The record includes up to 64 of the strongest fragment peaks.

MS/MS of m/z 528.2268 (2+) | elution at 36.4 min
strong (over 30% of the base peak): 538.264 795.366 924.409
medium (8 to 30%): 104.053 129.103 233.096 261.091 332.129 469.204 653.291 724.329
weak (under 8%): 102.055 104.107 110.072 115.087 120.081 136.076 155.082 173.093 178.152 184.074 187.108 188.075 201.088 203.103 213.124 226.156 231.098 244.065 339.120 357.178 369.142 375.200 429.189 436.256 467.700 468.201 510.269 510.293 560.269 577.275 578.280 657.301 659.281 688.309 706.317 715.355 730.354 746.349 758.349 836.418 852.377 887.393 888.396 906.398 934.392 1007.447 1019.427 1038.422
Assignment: MEAADYREA (0.99)
Mods: none | Monoisotopic mass: 1054.4390 Da | Intensity explained: 72% | Bond coverage: 6 of 8 | Protein match: Src substrate cortactin (CTTN, Q14247) | Species: Homo sapiens | Measured neutral mass: 1054.439 Da
What each peak is:
102.055	imm. E
104.053	imm. M
136.076	imm. Y
201.088	y_2-H2O
233.096	a_2
261.091	b_2
332.129	b_3
375.200	y_3
538.264	y_4
653.291	y_5
706.317	y_6-H2O
724.329	y_6
795.366	y_7
906.398	y_8-H2O
924.409	y_8

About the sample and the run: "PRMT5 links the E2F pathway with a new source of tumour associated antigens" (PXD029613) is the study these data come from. Organism of origin: Homo sapiens. HLA class I complexes immunoprecipitated with W6/32 antibody, eluted with acetic acid, peptides separated on ProSwift RP-1S into two pooled fractions (even/odd), label-free, Orbitrap Fusion Lumos. Conditions of this sample: strain: HCT116; material: colon cancer cells. No enzymatic digestion preceded the measurement of these peptides. These spectra were measured on Orbitrap Fusion Lumos.